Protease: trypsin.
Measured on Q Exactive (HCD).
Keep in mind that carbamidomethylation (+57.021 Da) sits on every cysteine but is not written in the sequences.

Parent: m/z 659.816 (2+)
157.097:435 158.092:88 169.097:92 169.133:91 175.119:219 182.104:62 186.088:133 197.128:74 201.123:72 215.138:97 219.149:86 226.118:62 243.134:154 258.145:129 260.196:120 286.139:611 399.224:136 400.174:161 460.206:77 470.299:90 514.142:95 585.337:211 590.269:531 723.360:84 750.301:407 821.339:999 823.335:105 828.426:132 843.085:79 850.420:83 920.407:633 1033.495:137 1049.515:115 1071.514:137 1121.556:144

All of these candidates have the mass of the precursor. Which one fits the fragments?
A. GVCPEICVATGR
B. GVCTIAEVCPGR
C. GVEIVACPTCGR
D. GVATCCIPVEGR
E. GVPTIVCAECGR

GVEIVACPTCGR, option C. Matches (b and y ions) = 2 for A, 2 for B, 9 for C, 2 for D and 2 for E.

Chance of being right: 0.99
Assignments:
157.097	b2+
158.092	y1-NH3+
175.119	y1+
215.138	int(EI-CO)
243.134	int(EI)
258.145	a3+
286.139	b3+
399.224	b4+
590.269	y5+
750.301	y6+
821.339	y7+
920.407	y8+
1033.495	y9+